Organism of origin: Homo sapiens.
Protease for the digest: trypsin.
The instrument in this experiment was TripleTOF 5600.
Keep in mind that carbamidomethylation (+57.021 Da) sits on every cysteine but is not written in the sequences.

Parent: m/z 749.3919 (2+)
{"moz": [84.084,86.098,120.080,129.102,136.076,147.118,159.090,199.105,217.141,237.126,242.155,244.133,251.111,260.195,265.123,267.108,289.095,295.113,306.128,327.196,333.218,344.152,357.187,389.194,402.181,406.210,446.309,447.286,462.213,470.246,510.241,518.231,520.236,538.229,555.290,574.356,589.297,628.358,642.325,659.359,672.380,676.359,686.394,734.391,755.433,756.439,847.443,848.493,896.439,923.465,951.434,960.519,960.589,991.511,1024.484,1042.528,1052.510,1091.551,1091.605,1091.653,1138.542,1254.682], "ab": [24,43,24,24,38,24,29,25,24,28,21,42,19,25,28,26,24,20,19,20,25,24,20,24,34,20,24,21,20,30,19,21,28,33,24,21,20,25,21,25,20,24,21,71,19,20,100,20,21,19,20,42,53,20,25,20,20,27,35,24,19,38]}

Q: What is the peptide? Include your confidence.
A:
* AATYMIICQISVK (confidence 99%)

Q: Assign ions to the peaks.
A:
y6: 734.391
immonium L/I: 86.098
b3: 244.133
immonium Y: 136.076
y10: 1254.682
y9: 1091.605
b5: 538.229
b5-H2O: 520.236
y3: 333.218
y4: 446.309
y5: 574.356
b9: 1052.510
a5: 510.241

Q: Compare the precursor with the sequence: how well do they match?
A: The mass error is -2.6 ppm, as the calculated m/z is 749.3938.

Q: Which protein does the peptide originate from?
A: HEAT repeat-containing protein 1 (HEATR1, Q9H583), residues 259 to 271.

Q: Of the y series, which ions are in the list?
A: y3, y4, y5, y6, y9 and y10.

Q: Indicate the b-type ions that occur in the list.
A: b3, b5 and b9.